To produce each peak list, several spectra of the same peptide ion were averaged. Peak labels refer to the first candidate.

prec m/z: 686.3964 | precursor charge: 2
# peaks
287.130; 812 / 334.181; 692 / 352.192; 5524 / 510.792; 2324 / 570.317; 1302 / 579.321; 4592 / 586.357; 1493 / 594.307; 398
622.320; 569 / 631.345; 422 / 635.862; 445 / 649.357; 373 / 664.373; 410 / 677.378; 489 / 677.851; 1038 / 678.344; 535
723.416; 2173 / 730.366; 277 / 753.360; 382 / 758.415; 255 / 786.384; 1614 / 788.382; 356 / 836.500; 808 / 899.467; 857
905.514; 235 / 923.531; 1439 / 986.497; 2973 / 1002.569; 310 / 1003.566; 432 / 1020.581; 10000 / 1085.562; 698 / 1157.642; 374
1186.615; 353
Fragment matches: y6 (586.357), y7 +H (723.416), y8 +I (836.500), y9 +S (923.531), y10 +P (1020.581), y10^2+ (510.792), y11 +H (1157.642), y11^2+ (579.321), y12^2+ +L (635.862), b3 +TLH (352.192), b6 +PSI (649.357), y9-H2O (905.514), y10-H2O (1002.569), y10-NH3 (1003.566), y11-H2O^2+ (570.317), b3-H2O (334.181), b6-H2O (631.345), precursor-H2O^2+ (677.378)
Rank 1: TLHPSIHGGILAR 99%
Modifications: none
Molecular formula: C61H102N20O16
Calculated monoisotopic mass: 1370.7783 Da
Explained intensity: 74%
Order not fixed by the main ion series: G8-R13

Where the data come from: Biological source: Zea mays. Spectra were acquired by CID fragmentation.